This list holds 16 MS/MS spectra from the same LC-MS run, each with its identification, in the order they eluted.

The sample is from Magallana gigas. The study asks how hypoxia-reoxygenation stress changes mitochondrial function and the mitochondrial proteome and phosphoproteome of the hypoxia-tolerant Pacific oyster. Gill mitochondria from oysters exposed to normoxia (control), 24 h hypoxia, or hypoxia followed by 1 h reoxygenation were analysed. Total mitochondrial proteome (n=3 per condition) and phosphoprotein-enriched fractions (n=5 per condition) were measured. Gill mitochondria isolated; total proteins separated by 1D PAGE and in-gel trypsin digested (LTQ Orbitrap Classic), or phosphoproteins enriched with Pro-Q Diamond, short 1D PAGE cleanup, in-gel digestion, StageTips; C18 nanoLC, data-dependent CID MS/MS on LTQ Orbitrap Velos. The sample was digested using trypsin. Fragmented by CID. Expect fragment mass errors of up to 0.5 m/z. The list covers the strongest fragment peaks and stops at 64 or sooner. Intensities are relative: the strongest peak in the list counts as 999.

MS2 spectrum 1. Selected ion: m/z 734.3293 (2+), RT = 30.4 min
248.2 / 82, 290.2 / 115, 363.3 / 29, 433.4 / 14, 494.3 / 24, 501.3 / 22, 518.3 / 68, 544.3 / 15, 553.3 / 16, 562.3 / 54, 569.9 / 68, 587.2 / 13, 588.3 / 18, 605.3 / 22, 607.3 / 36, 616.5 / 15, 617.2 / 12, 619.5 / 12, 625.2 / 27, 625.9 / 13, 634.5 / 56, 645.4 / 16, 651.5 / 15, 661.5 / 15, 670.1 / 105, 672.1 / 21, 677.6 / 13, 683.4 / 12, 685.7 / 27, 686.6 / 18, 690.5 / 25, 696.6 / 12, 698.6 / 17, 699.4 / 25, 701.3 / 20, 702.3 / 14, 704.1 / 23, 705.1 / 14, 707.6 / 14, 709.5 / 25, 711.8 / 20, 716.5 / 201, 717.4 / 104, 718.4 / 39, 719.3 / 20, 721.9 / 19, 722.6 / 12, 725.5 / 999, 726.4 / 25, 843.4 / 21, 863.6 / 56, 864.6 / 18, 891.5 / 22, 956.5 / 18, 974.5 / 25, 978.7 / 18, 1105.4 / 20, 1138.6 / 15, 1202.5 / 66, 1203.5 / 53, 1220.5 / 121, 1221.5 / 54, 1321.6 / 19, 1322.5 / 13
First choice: EAEC(cam)DKQLMDTK, 0.99
Molecular formula: C58H98N16O24S2
Theoretical neutral mass: 1466.6381 Da
Backbone bonds with an ion: 8 of 11
Peaks accounted for: 248.2 = y2; 363.3 = y3; 494.3 = y4; 569.9 = y9(2+); 605.3 = b5; 607.3 = y5; 634.5 = y10(2+); 670.1 = y11(2+); 725.5 = prec-H2O(2+); 843.4 = b7-H2O; 863.6 = y7; 864.6 = y7 13C; 974.5 = b8; 1105.4 = b9; 1202.5 = b10-H2O; 1220.5 = b10; 1221.5 = b10 13C

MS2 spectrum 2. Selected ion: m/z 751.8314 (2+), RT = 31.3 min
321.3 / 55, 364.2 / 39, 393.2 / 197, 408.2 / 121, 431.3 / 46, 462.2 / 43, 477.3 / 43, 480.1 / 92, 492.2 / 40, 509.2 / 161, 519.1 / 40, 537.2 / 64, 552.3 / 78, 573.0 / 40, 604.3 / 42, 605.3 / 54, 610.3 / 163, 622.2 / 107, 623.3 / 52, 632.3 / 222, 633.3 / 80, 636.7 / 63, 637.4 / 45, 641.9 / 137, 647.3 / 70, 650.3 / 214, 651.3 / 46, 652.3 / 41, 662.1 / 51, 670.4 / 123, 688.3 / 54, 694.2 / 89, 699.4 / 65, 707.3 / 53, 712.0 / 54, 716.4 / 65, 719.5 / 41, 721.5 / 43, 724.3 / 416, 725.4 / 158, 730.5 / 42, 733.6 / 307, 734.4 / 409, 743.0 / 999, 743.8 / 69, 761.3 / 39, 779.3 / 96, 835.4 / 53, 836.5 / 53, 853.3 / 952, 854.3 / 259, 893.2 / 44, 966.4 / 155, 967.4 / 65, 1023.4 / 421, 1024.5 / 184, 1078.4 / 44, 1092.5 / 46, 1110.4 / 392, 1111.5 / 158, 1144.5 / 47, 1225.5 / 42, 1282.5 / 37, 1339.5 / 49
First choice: YGGDSGIENTTSSSK, 0.99
Molecular formula: C60H95N17O28
Theoretical neutral mass: 1501.6532 Da
Backbone bonds with an ion: 12 of 14
Peaks accounted for: 321.3 = y3; 393.2 = b4; 408.2 = y4; 462.2 = b5-H2O; 480.1 = b5; 492.2 = y5-NH3; 509.2 = y5; 519.1 = b6-H2O; 537.2 = b6; 610.3 = y6; 622.2 = a7; 632.3 = b7-H2O; 633.3 = b7-H2O 13C; 641.9 = y13(2+); 650.3 = b7; 651.3 = b7 13C; 670.4 = y14(2+); 707.3 = y7-NH3; 724.3 = y7; 725.4 = y7 13C; 743.0 = prec-H2O(2+); 761.3 = b8-H2O; 779.3 = b8; 835.4 = y8-H2O; 853.3 = y8; 854.3 = y8 13C; 893.2 = b9; 966.4 = y9; 967.4 = y9 13C; 1023.4 = y10; 1024.5 = y10 13C; 1078.4 = b11-NH3; 1092.5 = y11-H2O; 1110.4 = y11; 1111.5 = y11 13C; 1225.5 = y12; 1282.5 = y13

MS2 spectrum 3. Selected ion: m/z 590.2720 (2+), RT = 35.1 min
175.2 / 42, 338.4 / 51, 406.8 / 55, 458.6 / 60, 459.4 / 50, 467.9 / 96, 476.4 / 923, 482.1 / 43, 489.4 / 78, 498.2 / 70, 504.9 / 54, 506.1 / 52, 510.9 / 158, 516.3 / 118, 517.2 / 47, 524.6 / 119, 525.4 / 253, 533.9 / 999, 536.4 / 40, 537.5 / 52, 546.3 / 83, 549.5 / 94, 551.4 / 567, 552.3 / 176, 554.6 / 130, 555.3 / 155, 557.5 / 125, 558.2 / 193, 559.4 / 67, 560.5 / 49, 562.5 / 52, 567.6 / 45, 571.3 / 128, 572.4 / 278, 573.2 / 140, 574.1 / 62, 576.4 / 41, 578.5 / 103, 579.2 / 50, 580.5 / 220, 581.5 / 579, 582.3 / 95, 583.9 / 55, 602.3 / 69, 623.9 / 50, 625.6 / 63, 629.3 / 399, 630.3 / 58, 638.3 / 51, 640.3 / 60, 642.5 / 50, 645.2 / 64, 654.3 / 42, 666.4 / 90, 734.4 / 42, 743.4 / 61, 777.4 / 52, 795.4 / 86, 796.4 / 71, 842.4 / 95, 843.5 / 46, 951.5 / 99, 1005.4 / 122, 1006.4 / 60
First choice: (ac)-ADREDNVYR, 0.99
Molecular formula: C48H74N16O19
Theoretical neutral mass: 1178.5316 Da
Backbone bonds with an ion: 8 of 8
Peaks accounted for: 175.2 = y1; 476.4 = y7(2+); 533.9 = y8(2+); 551.4 = y4; 552.3 = y4 13C; 581.5 = prec-H2O(2+); 629.3 = b5; 630.3 = b5 13C; 666.4 = y5; 743.4 = b6; 777.4 = y6-H2O; 795.4 = y6; 842.4 = b7; 843.5 = b7 13C; 951.5 = y7; 1005.4 = b8; 1006.4 = b8 13C

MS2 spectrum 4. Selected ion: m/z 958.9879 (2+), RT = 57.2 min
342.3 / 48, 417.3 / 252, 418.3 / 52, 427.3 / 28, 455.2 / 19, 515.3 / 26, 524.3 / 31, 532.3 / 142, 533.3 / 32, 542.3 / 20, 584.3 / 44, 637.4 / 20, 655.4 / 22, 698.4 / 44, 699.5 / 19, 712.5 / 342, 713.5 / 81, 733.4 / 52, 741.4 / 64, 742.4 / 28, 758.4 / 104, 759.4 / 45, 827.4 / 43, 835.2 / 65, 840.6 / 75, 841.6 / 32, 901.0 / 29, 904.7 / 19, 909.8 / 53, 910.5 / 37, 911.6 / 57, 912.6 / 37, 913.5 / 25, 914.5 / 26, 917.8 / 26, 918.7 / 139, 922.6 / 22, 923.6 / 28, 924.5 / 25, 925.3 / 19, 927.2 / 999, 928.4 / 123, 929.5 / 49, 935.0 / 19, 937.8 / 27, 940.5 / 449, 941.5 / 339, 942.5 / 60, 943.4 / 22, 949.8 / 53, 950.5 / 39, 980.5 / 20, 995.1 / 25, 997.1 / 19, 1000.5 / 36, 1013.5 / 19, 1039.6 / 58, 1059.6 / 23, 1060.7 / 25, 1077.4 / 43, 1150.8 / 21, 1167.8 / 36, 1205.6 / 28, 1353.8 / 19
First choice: M(ox)TGGNSWQQAKPVEIVR, 0.90
Molecular formula: C82H133N25O26S
Theoretical neutral mass: 1915.9574 Da
Backbone bonds with an ion: 6 of 16
Peaks accounted for: 712.5 = y6; 713.5 = y6 13C; 733.4 = b7-NH3; 835.2 = y15(2+); 840.6 = y7; 841.6 = y7 13C; 911.6 = y8; 912.6 = y8 13C; 1039.6 = y9; 1059.6 = b10-H2O; 1077.4 = b10; 1150.8 = y10-NH3; 1167.8 = y10; 1205.6 = b11

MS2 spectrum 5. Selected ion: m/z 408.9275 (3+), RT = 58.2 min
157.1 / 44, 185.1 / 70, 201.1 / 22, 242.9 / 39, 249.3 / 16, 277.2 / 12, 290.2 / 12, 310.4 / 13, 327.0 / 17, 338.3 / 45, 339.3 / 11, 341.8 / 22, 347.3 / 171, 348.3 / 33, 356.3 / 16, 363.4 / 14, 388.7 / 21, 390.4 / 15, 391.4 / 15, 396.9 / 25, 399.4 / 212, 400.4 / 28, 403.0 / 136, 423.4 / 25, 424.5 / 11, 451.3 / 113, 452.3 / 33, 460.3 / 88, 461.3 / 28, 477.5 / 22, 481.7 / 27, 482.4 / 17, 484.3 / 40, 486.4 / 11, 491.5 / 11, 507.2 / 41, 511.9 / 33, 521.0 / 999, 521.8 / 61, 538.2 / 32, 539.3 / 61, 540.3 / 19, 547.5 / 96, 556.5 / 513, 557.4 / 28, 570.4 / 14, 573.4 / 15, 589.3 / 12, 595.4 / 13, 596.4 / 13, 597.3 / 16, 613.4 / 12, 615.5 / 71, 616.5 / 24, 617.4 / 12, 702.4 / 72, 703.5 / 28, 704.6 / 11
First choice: LASEVIKPLVR, 0.99
Molecular formula: C56H101N15O15
Theoretical neutral mass: 1223.7602 Da
Backbone bonds with an ion: 4 of 10
Peaks accounted for: 185.1 = b2; 403.0 = prec-H2O(3+); 477.5 = y8(2+); 484.3 = y4; 521.0 = y9(2+); 547.5 = y10-H2O(2+); 556.5 = y10(2+)

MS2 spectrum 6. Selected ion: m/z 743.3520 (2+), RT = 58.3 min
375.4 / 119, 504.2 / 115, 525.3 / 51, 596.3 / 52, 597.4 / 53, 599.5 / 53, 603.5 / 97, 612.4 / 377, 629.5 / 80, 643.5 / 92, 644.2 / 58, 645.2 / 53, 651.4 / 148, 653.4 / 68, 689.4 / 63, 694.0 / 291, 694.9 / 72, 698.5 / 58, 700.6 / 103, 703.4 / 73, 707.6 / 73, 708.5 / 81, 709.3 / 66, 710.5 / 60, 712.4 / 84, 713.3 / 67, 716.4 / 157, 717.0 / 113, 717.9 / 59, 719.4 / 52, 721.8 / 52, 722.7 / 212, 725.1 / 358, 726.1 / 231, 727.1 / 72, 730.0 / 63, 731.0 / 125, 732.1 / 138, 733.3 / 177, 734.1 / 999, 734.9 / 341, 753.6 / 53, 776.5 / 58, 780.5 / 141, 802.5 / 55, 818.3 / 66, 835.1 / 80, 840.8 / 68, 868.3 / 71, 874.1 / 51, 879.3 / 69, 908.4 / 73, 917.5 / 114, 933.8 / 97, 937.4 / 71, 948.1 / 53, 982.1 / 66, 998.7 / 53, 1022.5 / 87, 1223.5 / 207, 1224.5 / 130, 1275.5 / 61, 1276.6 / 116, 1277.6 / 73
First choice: VYSNNQEFESIR, 0.99
Molecular formula: C64H96N18O23
Theoretical neutral mass: 1484.6896 Da
Backbone bonds with an ion: 8 of 11
Peaks accounted for: 375.4 = y3; 504.2 = y4; 603.5 = y10-H2O(2+); 612.4 = y10(2+); 651.4 = y5; 689.4 = b6-NH3; 694.0 = y11(2+); 734.1 = prec-H2O(2+); 780.5 = y6; 818.3 = b7-NH3; 908.4 = y7; 1022.5 = y8; 1223.5 = y10; 1224.5 = y10 13C

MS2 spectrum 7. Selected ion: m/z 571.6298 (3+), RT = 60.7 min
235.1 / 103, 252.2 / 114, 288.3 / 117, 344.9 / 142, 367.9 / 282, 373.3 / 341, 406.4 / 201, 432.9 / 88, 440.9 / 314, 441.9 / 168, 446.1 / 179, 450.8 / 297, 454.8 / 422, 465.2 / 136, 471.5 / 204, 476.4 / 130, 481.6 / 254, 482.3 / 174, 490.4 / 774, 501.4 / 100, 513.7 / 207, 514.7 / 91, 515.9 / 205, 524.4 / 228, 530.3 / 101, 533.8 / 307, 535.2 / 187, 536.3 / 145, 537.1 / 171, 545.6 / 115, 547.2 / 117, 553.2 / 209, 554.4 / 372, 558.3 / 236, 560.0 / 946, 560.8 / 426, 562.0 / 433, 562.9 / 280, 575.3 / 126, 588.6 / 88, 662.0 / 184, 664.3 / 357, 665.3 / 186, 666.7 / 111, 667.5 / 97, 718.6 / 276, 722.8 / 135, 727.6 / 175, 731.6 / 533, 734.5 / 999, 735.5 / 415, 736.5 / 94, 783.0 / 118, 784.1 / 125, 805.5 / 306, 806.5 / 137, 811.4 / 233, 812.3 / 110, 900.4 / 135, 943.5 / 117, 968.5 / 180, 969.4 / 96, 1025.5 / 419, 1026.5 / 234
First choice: NHEGHIGYAPYTILK, 0.99
Molecular formula: C79H117N21O22
Theoretical neutral mass: 1711.8682 Da
Backbone bonds with an ion: 10 of 14
Peaks accounted for: 235.1 = b2-NH3; 252.2 = b2; 288.3 = b5(2+); 344.9 = b6(2+); 367.9 = y6(2+); 373.3 = y3; 454.8 = b8(2+); 490.4 = b9(2+); 533.8 = y14(3+); 575.3 = b5; 727.6 = b13(2+); 731.6 = y13(2+); 734.5 = y6; 735.5 = y6 13C; 784.1 = b14(2+); 805.5 = y7; 806.5 = y7 13C; 968.5 = y8; 969.4 = y8 13C; 1025.5 = y9; 1026.5 = y9 13C

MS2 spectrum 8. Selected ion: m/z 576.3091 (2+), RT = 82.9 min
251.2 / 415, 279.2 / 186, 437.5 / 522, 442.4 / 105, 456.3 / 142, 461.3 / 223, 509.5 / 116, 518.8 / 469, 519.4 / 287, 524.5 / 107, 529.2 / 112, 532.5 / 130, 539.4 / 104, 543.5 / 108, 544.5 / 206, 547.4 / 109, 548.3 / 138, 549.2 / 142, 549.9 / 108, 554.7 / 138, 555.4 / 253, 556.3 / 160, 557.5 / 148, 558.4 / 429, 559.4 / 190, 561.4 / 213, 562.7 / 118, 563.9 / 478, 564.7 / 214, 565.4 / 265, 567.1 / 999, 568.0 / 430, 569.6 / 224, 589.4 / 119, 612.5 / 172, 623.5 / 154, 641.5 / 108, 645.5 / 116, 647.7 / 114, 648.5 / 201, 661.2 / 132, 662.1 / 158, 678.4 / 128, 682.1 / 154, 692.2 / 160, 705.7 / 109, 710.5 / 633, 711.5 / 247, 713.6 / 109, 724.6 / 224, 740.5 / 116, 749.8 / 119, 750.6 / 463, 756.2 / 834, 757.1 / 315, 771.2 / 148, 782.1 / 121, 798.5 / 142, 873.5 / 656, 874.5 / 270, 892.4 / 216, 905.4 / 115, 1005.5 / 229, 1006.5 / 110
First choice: DYYSHLLLK, 0.98
Molecular formula: C55H82N12O15
Theoretical neutral mass: 1150.6023 Da
Backbone bonds with an ion: 6 of 8
Peaks accounted for: 251.2 = a2; 279.2 = b2; 437.5 = y7(2+); 442.4 = b3; 518.8 = y8(2+); 529.2 = b4; 567.1 = prec-H2O(2+); 623.5 = y5; 710.5 = y6; 711.5 = y6 13C; 873.5 = y7; 874.5 = y7 13C; 892.4 = b7; 1005.5 = b8; 1006.5 = b8 13C

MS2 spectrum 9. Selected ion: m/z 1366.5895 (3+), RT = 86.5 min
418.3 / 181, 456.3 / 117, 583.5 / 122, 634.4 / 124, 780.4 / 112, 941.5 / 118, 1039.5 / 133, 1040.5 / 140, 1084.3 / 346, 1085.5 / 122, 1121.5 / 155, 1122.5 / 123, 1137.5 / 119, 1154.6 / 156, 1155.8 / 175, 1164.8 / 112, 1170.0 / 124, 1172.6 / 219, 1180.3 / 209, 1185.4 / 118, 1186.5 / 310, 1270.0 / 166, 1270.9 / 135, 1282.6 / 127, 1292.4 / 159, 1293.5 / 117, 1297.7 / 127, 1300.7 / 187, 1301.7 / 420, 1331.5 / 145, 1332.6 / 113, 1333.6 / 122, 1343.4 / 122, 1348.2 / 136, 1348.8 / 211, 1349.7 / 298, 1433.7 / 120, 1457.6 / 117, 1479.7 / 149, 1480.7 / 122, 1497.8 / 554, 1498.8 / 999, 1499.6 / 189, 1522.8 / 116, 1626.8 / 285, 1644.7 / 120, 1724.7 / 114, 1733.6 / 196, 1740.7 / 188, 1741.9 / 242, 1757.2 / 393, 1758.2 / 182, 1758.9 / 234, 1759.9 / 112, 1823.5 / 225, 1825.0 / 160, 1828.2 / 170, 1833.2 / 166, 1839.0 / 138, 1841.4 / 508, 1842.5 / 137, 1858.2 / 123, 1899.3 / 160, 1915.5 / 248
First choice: KVEVEPEEVDDVDNSAASDLTDNEPSQTSM(ox)TDSEPSSK, 0.90
Molecular formula: C164H261N43O77S
Theoretical neutral mass: 4096.7550 Da
Backbone bonds with an ion: 12 of 37
Peaks accounted for: 418.3 = y4; 456.3 = b4; 634.4 = y6; 1039.5 = b9; 1084.3 = y10; 1137.5 = b10-NH3; 1154.6 = b10; 1185.4 = y11; 1349.7 = b25(2+); 1457.6 = b27(2+); 1479.7 = y14-H2O; 1480.7 = y14-H2O 13C; 1497.8 = y14; 1498.8 = b28-H2O(2+); 1626.8 = y15; 1740.7 = y16; 1757.2 = y33(2+)

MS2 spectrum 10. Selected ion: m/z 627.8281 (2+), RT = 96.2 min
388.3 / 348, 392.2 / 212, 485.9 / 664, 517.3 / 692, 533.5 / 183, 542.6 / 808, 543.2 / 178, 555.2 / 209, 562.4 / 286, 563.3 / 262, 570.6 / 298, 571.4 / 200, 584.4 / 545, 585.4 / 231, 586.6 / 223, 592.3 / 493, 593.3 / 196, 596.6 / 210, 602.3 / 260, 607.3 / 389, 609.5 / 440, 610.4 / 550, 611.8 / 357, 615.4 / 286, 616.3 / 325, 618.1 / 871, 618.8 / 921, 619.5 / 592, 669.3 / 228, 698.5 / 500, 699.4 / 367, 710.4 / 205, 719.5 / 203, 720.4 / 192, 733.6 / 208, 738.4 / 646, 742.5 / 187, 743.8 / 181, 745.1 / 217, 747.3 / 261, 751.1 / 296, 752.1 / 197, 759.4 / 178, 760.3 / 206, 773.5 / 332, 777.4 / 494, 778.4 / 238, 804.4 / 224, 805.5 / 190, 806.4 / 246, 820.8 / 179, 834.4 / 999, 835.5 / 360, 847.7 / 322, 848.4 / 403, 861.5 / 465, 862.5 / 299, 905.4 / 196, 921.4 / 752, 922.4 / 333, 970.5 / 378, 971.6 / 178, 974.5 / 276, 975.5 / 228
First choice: LGYSGFLENVR, 0.99
Molecular formula: C57H87N15O17
Theoretical neutral mass: 1253.6404 Da
Backbone bonds with an ion: 5 of 10
Peaks accounted for: 388.3 = y3; 517.3 = y4; 607.3 = b6-H2O; 618.8 = prec-H2O(2+); 738.4 = b7; 759.4 = y6-H2O; 777.4 = y6; 778.4 = y6 13C; 834.4 = y7; 835.5 = y7 13C; 921.4 = y8; 922.4 = y8 13C

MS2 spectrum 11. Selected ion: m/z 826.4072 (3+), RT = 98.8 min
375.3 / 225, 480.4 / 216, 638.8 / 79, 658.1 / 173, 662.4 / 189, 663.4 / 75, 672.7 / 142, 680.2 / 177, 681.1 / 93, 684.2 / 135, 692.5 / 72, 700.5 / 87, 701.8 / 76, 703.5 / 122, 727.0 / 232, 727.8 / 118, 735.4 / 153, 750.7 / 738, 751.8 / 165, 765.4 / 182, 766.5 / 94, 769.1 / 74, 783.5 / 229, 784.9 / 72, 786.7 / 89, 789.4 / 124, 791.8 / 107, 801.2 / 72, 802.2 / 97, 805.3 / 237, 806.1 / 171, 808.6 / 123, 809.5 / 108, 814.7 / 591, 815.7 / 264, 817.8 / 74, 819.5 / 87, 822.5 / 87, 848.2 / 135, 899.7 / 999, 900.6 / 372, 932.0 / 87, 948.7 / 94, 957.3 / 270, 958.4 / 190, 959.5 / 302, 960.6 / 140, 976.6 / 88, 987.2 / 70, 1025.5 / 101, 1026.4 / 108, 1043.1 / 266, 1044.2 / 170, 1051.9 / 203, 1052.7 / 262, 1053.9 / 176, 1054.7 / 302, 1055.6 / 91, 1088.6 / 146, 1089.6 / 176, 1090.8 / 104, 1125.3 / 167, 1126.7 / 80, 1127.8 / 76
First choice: EVAAGHDPEKELLEHGFQDLSR, 0.99
Molecular formula: C107H165N31O37
Theoretical neutral mass: 2476.1983 Da
Backbone bonds with an ion: 13 of 21
Peaks accounted for: 375.3 = y3; 480.4 = y8(2+); 638.8 = b12(2+); 658.1 = y11(2+); 662.4 = b7-H2O; 663.4 = b7-H2O 13C; 680.2 = b7; 681.1 = b7 13C; 701.8 = b19(3+); 727.0 = y19(3+); 750.7 = y20(3+); 765.4 = y6; 766.5 = y6 13C; 786.7 = y13(2+); 822.5 = y7; 899.7 = y15(2+); 957.3 = y16(2+); 959.5 = y8; 960.6 = y8 13C; 1025.5 = y17(2+); 1088.6 = y9; 1089.6 = y19(2+); 1125.3 = y20(2+)

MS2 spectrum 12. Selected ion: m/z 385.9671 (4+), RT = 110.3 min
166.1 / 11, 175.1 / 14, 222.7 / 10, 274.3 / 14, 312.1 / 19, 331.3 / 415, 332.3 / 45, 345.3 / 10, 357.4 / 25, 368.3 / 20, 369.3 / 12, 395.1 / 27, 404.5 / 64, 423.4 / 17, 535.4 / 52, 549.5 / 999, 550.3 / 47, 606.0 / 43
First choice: IHLEDFKDVLGVR, 0.90
Molecular formula: C70H113N19O20
Theoretical neutral mass: 1539.8409 Da
Backbone bonds with an ion: 2 of 12
Peaks accounted for: 331.3 = y3; 404.5 = b10(3+); 549.5 = b9(2+); 606.0 = b10(2+)

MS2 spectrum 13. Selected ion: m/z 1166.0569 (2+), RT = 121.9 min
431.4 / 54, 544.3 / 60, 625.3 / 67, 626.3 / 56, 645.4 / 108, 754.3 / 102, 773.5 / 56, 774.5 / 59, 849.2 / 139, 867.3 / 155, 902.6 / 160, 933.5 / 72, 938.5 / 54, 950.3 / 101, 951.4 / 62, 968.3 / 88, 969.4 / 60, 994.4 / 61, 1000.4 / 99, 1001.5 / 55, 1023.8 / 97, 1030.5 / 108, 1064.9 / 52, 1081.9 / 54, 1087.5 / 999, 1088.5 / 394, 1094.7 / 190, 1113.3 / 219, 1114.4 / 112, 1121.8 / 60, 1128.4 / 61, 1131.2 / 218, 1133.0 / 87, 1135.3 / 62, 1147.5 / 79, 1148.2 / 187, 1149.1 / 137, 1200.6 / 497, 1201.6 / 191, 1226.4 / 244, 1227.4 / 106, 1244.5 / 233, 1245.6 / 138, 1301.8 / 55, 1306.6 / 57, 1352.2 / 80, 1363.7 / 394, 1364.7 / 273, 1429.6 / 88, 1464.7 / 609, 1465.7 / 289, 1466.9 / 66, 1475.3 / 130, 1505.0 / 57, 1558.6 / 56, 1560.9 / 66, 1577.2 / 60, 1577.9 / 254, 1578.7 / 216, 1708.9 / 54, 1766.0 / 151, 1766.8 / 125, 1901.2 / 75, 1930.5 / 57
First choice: GGC(cam)QYGMLTYLGQEQTLNLGK, 0.99
Molecular formula: C100H159N27O33S2
Theoretical neutral mass: 2330.1035 Da
Backbone bonds with an ion: 13 of 20
Peaks accounted for: 431.4 = y4; 544.3 = y5; 645.4 = y6; 754.3 = b7; 773.5 = y7; 849.2 = b8-H2O; 867.3 = b8; 902.6 = y8; 950.3 = b9-H2O; 968.3 = b9; 969.4 = b9 13C; 1030.5 = y9; 1087.5 = y10; 1088.5 = y10 13C; 1200.6 = y11; 1201.6 = y11 13C; 1226.4 = b11-H2O; 1244.5 = b11; 1245.6 = b11 13C; 1363.7 = y12; 1364.7 = y12 13C; 1429.6 = b13; 1464.7 = y13; 1465.7 = y13 13C; 1558.6 = b14; 1577.9 = y14; 1578.7 = y14 13C; 1708.9 = y15; 1766.0 = y16; 1766.8 = y16 13C

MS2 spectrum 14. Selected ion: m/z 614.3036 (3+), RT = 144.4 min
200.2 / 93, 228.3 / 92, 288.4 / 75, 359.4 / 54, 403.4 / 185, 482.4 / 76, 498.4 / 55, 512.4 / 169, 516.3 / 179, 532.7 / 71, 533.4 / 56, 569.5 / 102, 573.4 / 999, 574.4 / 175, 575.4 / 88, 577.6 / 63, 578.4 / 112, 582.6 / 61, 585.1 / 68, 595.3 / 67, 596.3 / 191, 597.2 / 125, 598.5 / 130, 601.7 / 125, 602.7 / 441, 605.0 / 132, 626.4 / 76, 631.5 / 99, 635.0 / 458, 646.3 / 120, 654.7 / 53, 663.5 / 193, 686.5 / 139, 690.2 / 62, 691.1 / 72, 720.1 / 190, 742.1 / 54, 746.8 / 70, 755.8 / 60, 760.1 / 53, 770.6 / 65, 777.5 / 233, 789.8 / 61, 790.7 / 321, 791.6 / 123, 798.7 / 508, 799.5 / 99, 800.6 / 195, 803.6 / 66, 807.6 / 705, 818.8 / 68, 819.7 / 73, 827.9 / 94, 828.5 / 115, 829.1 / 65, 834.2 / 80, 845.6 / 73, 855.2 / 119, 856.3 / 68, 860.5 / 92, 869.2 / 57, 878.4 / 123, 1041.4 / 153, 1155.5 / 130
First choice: NIMDTAMTYNLGLDLR, 0.99
Molecular formula: C78H129N21O26S2
Theoretical neutral mass: 1839.8859 Da
Backbone bonds with an ion: 11 of 15
Peaks accounted for: 200.2 = a2; 228.3 = b2; 288.4 = y2; 403.4 = y3; 482.4 = y8(2+); 498.4 = y4-H2O; 512.4 = b9-H2O(2+); 516.3 = y4; 569.5 = b10-H2O(2+); 573.4 = y5; 574.4 = y5 13C; 578.4 = b10(2+); 598.5 = y10(2+); 635.0 = b11(2+); 646.3 = b6; 663.5 = b12(2+); 686.5 = y6; 720.1 = b13(2+); 742.1 = y13(2+); 777.5 = b7 or b14(2+); 800.6 = y7; 807.6 = y14(2+); 834.2 = b15(2+); 855.2 = y15-H2O(2+); 878.4 = b8; 1041.4 = b9; 1155.5 = b10

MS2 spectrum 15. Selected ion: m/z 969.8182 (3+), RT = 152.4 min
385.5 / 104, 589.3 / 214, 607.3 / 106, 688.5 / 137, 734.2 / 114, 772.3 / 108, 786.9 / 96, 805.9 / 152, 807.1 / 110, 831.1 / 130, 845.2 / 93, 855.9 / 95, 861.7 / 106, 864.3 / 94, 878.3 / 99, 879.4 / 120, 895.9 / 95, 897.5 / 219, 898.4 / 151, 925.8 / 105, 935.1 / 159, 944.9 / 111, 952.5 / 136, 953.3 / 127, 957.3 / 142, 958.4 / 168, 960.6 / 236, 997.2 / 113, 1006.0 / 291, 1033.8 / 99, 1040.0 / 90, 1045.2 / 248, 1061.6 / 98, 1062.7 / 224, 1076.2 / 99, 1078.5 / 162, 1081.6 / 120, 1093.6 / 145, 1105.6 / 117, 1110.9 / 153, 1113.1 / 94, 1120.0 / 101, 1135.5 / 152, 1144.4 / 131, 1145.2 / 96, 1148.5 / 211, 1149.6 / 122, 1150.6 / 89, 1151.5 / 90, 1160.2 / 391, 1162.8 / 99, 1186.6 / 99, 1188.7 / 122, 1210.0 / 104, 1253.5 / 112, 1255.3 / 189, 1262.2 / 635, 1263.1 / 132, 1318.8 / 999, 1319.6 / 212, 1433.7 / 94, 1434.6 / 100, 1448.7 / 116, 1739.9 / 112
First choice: AEVVGPGSSLPVSLSDNYGQMMVGFIPR, 0.90
Molecular formula: C128H203N33O40S2
Theoretical neutral mass: 2906.4307 Da
Backbone bonds with an ion: 14 of 27
Peaks accounted for: 589.3 = y5; 688.5 = y6; 805.9 = b17(2+); 864.3 = y15(2+); 897.5 = b10; 898.4 = b10 13C; 997.2 = y18-H2O(2+); 1006.0 = y18(2+); 1045.2 = b21(2+); 1061.6 = y9-NH3; 1062.7 = y19(2+); 1078.5 = y9; 1093.6 = b12; 1110.9 = b22(2+); 1135.5 = y10; 1160.2 = b23(2+); 1188.7 = b24(2+); 1255.3 = y24(2+); 1262.2 = b25(2+); 1318.8 = b26(2+)

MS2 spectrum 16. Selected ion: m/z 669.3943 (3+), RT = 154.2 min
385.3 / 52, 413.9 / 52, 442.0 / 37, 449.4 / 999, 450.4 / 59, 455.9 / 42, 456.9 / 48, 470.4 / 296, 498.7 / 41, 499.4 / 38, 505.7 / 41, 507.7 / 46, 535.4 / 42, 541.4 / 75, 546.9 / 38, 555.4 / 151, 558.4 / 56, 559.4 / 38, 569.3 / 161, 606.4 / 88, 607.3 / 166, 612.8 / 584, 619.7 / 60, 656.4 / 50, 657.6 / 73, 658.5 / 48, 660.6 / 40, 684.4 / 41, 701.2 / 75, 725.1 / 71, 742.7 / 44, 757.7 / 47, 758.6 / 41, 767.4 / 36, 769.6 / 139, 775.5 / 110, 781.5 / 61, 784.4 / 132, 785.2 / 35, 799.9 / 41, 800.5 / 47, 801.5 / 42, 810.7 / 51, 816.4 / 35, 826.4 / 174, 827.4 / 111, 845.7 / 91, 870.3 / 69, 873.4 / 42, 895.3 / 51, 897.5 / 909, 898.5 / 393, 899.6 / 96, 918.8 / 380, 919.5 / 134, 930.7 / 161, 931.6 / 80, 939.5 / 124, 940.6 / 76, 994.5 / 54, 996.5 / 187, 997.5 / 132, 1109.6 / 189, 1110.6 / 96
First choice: GLPPVAAYLNIPEIIQVAK, 0.99
Molecular formula: C95H156N22O25
Theoretical neutral mass: 2005.1612 Da
Backbone bonds with an ion: 11 of 18
Peaks accounted for: 449.4 = y8(2+); 498.7 = b10(2+); 535.4 = b6; 555.4 = b11(2+); 558.4 = y5; 606.4 = b7; 769.6 = b8; 781.5 = b15(2+); 800.5 = y7; 845.7 = b16(2+); 897.5 = y8; 898.5 = y8 13C; 918.8 = y17(2+); 930.7 = b18(2+); 996.5 = b10; 997.5 = b10 13C; 1109.6 = b11; 1110.6 = b11 13C